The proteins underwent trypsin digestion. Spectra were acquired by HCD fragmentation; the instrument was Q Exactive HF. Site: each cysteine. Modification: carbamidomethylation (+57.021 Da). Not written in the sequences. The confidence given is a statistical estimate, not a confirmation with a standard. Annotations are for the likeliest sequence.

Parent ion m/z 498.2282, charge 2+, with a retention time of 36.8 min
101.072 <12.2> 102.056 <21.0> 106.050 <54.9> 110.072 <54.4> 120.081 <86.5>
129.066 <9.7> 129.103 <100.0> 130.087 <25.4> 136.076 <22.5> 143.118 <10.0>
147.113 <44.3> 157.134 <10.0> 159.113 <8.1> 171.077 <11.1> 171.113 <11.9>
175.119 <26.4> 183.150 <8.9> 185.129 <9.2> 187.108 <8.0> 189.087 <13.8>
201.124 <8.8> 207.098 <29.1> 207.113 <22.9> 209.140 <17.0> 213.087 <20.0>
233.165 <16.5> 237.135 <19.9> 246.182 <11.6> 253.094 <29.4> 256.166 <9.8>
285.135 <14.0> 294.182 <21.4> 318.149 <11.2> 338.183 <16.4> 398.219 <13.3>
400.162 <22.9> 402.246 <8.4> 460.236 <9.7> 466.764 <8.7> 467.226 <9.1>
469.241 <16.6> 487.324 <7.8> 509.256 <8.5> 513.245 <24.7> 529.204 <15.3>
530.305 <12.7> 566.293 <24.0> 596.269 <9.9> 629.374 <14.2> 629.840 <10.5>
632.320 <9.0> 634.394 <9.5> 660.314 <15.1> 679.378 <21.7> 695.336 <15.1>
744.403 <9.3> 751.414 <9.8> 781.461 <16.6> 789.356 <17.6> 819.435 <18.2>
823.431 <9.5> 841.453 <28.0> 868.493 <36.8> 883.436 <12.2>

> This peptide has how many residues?
8 amino acid residues.

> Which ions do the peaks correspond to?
{"106.050": "y1", "207.098": "y2", "398.219": "b3", "513.245": "b4", "660.314": "b5", "789.356": "b6", "189.087": "y2-H2O", "233.165": "a2", "632.320": "a5", "400.162": "int. FHD", "529.204": "int. HDFE", "102.056": "E immonium", "110.072": "H immonium", "120.081": "F immonium"}

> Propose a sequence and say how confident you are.
LFHDFETS
Reliability: 95%

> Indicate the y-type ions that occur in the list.
y1 and y2.

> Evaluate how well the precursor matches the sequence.
From the calculated m/z, 498.2271, an error of +2.2 ppm follows.

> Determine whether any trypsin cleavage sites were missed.
No, none.

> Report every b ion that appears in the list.
b3, b4, b5 and b6.